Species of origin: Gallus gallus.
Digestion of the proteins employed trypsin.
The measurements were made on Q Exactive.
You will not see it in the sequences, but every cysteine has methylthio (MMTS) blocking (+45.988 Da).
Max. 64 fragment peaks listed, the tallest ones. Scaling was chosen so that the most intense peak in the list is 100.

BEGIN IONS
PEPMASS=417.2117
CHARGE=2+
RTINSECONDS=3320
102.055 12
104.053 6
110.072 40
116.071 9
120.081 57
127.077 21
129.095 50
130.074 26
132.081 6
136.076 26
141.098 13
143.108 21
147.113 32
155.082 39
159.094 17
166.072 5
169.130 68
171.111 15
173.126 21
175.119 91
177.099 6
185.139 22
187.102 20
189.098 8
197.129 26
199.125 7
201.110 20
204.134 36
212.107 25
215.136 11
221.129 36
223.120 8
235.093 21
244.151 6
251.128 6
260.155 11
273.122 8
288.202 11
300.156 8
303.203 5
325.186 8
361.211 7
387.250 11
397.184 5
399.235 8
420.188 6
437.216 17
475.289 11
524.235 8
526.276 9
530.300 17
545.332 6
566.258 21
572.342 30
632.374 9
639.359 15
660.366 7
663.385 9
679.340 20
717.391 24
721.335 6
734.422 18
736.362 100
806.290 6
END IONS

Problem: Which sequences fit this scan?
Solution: PGLEFDR, probability 0.98

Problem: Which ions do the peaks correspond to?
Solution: {"102.055": "imm(E)", "120.081": "imm(F)", "155.082": "b(2)", "175.119": "y(1)", "273.122": "y(2)-NH3", "300.156": "int GLE", "420.188": "y(3)-NH3", "437.216": "y(3)", "566.258": "y(4)", "679.340": "y(5)", "736.362": "y(6)"}